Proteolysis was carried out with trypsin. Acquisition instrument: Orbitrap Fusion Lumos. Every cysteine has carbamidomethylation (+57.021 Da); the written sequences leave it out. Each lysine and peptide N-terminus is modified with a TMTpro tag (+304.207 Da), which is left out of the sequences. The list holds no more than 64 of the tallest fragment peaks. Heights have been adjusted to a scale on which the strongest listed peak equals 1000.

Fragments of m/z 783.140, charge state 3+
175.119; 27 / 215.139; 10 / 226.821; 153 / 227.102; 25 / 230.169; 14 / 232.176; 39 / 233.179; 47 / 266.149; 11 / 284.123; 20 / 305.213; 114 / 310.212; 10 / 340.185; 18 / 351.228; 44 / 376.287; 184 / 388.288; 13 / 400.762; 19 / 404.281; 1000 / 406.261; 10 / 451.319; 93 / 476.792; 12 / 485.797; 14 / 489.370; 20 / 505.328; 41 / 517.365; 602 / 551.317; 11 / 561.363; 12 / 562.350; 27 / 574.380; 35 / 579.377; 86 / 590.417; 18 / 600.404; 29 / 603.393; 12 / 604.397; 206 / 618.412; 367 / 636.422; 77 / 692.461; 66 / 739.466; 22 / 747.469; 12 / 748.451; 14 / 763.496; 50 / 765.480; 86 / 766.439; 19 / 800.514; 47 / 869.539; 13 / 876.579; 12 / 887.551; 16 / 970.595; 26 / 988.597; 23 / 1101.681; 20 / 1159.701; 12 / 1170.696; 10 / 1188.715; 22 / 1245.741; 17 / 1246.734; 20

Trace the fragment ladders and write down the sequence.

Precursor: m/z 783.140; charge: 3+; neutral mass: 2346.398 Da.

The y ladder begins at 19.018 (water plus a proton) and is read from the C-terminus:
y1 451.319: +432.301 = K(+304.21)
y2 579.377: +128.058 = Q
y3 692.461: +113.084 = L/I
y4 763.496: +71.035 = A
y5 876.579: +113.083 = L/I
y? 1159.701: +283.122 = possibly P + W
y? 1246.734: +87.033 = S
Intact peptide (MH+) less the final y ion: 1100.67 = an open gap

b ladder (N-terminus first), start = proton (1.007):
b1 406.261: +405.254 = T with the terminal +304.21
b2 505.328: +99.067 = V
b3 604.397: +99.069 = V
b5 800.514: +196.117 = possibly P + V
b6 887.551: +87.037 = S
b7 988.597: +101.046 = T
b8 1101.681: +113.084 = L/I
b9 1188.715: +87.034 = S
b10 1245.741: +57.026 = G

Across the two ladders, b 1245.741 to the complement of y 876.579: 226.09 = possibly E + P

Reading, N- to C-terminus: TVV[196.117 Da]STLSG[226.09 Da]LALQK (unresolved stretches are given as masses). L = Leu or Ile.

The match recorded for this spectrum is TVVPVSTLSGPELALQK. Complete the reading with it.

Gap 196.117 -> PV (196.121)
Gap 226.09 -> PE (226.095)
Calculated mass 2346.402 Da; observed 2346.398 Da.

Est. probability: 99%
Explained peaks:
internal-GPE	284.123
tag ion	305.213
internal-PEL	340.185
b1	406.261
y1	451.319
b2	505.328
y2-H2O	561.363
y2-NH3	562.350
y2	579.377
b3	604.397
y3	692.461
y4	763.496
b5	800.514
b6-H2O	869.539
y5	876.579
b6	887.551
b7-H2O	970.595
b7	988.597
b8	1101.681
y8	1159.701
b9-H2O	1170.696
b9	1188.715
b10	1245.741
y9	1246.734